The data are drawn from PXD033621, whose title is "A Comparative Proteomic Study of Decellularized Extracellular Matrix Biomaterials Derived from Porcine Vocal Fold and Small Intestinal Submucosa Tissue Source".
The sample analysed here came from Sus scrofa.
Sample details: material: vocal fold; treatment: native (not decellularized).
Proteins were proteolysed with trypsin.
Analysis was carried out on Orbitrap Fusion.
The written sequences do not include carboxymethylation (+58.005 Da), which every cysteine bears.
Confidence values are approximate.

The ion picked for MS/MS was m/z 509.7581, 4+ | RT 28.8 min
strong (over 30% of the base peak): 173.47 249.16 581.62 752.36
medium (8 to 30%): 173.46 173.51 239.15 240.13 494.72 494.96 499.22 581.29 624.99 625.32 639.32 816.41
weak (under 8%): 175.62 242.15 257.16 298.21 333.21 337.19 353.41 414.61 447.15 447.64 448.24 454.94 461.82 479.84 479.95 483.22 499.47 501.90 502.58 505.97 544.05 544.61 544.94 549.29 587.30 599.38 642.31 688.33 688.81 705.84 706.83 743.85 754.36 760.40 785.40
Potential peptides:
1. YIQKPENRPCSITDSVK	secure
Mods: only the fixed ones; Formula: C87H142N24O30S; Monoisotopic mass: 2035.0044 Da; Mass error: -0.6 ppm; Explained intensity: 34%; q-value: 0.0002; Observed mass: 2035.003 Da; Order not shown by the fragments: P5-E6, N7-I12, S15-K17
Assigned peaks: a2 249.16, y3 333.21, y4 448.24, y14+++ 544.61, y14+++ isotope 544.94, y5 549.29, y15+++ 587.30, y16+++ 624.99, y16+++ isotope 625.32, y11++ 639.32, y13-NH3++ 743.85, y13++ 752.36, y14++ 816.41